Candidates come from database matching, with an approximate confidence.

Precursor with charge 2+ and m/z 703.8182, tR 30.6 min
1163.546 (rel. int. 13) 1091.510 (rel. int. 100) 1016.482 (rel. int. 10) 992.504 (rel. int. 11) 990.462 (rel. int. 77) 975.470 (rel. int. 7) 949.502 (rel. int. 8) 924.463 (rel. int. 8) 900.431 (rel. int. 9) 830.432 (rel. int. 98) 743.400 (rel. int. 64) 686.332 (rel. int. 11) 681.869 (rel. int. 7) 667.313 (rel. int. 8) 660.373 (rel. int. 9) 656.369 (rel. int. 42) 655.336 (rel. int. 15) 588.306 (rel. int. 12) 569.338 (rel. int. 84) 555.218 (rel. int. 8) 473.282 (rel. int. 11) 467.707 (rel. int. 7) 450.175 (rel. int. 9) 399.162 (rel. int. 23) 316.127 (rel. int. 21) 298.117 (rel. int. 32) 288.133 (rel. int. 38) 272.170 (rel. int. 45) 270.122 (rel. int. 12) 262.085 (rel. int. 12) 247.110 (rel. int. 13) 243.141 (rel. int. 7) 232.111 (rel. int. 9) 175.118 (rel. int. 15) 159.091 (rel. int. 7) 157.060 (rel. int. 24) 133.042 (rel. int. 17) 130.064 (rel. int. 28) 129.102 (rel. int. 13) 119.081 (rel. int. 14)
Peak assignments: 133.04 is C(cam) immonium | 159.09 is W immonium | 175.12 is y1 | 262.09 is int(TC(+57.02)) | 272.17 is y2 | 288.13 is a2 | 298.12 is b2-H2O | 316.13 is b2 | 399.16 is b3-H2O | 569.34 is y5 | 656.37 is y6 | 743.40 is y7 | 830.43 is y8 | 990.46 is y9 | 1091.51 is y10
Proposed peptides:
1) EWTC(+57.02)SSSPSLPR (99%)
Mods: carbamidomethylation on C4
Molecular formula: C59H91N17O21S
Calculated mass: 1405.6296 Da
Intensity explained: 70%
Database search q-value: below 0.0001
From protein: Intelectin-1 (ITLN1, Q8WWA0)
Protein positions: 28-39
Organism: Homo sapiens
Neutral mass: 1405.622 Da
Order not fixed by the main ion series: E1-W2, P8-L10

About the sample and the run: Species sampled: Homo sapiens. The protease used was trypsin. Acquired on Orbitrap Exploris 480 with HCD.